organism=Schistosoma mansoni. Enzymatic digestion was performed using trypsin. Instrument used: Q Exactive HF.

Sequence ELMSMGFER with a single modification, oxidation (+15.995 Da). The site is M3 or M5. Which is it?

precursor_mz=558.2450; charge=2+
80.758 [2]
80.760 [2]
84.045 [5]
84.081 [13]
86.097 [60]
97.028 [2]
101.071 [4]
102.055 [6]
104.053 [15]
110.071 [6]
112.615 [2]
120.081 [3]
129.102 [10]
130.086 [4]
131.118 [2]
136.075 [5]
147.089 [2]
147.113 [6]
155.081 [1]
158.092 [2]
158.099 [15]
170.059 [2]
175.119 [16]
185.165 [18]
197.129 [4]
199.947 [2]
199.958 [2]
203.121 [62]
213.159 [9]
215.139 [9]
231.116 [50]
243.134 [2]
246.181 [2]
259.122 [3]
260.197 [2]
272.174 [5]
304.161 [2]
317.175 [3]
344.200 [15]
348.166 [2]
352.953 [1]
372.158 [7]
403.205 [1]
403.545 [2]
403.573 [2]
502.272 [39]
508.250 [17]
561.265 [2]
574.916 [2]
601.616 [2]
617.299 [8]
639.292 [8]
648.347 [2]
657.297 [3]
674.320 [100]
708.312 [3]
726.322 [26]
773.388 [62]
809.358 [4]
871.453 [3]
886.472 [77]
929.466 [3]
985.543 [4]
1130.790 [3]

The site is M3: ELM(ox)SMGFER. Ion evidence (y5 at 639.292 and y6 at 726.322) fits M3, not M5.

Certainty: confident
Fragment assignments:
  175.119 y1
  304.161 y2
  508.250 y4
  639.292 y5
  726.322 y6
  243.134 b2
  158.092 y1-NH3
  708.312 y6-H2O
  809.358 y7-CH4SO
  372.158 b3-H2O
  102.055 a1
  215.139 a2
  84.045 E-H2O immonium
  86.097 L/I immonium
  104.053 M immonium
  120.081 F immonium
Probable second peptide in the scan: MVLVGDVNNR, charge 2, m/z 558.79; its peaks: b2 231.116, b3 344.200, y3 403.205, y4 502.272, y5 617.299, y6 674.320, y7 773.388, y8 886.472, y9 985.543